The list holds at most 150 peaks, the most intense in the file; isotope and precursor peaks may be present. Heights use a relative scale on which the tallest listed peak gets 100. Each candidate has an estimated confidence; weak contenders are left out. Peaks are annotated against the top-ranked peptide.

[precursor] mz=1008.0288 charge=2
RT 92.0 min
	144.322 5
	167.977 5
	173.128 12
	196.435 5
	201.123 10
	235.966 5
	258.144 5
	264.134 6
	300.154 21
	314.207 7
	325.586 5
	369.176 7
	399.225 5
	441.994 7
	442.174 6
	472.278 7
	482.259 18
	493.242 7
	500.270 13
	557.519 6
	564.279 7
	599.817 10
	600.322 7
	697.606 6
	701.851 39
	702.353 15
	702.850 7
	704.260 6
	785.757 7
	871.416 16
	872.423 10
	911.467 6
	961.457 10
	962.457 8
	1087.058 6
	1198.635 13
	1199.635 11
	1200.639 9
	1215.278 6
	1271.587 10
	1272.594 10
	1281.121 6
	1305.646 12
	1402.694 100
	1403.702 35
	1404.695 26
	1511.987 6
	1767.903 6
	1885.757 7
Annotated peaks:
  493.242 y(4)
  564.279 y(5) +A
  1305.646 y(14)
  1402.694 y(15) +P
  701.851 y(15)++
  201.123 b(2) +TV
  314.207 b(3) +I
  500.270 b(5) +GE
  482.259 b(5)-H2O
  173.128 a(2)
  472.278 a(5)
  258.144 int. ASV
  300.154 int. IGE
  399.225 int. VIGE
  702.353 y(15)++ isotope
  702.850 y(15)++ 2nd isotope
  1403.702 y(15) isotope
  1404.695 y(15) 2nd isotope
Proposed sequence: TVIGELPPASSGSALAASVC[+57.0215]K (confidence 90%)
Mods: carbamidomethylation on C20 | Precursor mass error: +1.3 ppm | Backbone bonds with an ion: 7 of 20 | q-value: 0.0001 | Organism: Sparus aurata | Order not shown by the fragments: T1-V2, G4-E5, P8-A16, S18-K21

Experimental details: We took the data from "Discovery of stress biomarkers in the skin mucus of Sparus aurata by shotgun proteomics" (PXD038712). Organism of origin: Sparus aurata. Recorded for this sample: material: skin mucus; treatment: hypoxia. Enzyme used for proteolysis: trypsin. Instrument = Q Exactive.